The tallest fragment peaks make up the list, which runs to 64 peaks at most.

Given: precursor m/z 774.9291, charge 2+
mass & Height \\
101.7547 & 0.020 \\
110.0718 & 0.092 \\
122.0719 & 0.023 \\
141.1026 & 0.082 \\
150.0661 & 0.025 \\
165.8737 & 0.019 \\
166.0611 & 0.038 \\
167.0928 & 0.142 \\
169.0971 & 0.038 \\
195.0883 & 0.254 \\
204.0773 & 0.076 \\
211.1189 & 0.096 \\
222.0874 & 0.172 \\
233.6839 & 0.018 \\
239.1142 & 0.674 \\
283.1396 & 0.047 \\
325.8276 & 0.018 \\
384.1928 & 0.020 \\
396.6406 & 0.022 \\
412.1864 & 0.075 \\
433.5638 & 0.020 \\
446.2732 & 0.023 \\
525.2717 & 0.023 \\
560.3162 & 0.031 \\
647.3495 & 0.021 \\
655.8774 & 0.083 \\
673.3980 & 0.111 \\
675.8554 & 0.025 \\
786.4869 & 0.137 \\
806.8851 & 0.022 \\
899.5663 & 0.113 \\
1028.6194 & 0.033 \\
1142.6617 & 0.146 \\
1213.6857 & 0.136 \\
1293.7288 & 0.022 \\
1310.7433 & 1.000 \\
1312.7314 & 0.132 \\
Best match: THPANELILNGITR
Match probability: 0.99
Modified residues: none; Chemical formula: C67H113N21O21; Theoretical neutral mass: 1547.8420 Da; Precursor neutral mass: 1547.844 Da
Fragment assignments: 110.0718 is imm. H, 141.1026 is internal PA-CO, 169.0971 is internal PA, 211.1189 is a_2+, 239.1142 is b_2+, 283.1396 is internal PAN, 412.1864 is internal PANE, 446.2732 is y_4+, 525.2717 is internal PANEL, 560.3162 is y_5+, 655.8774 is y_12++, 673.3980 is y_6+, 786.4869 is y_7+, 899.5663 is y_8+, 1028.6194 is y_9+, 1142.6617 is y_10+, 1213.6857 is y_11+, 1293.7288 is y_12-NH3+, 1310.7433 is y_12+

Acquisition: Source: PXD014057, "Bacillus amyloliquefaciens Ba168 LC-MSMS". Sample from Bacillus amyloliquefaciens. Experimental condition: strain: Ba168 (CGMCC 6462); material: culture supernatant proteins; medium: inorganic nitrogen medium (glucose, ammonium sulfate); time: 72 h; extract: ammonium sulfate precipitate, tryptic digest. Protease for the digest: trypsin. The instrument was Q Exactive.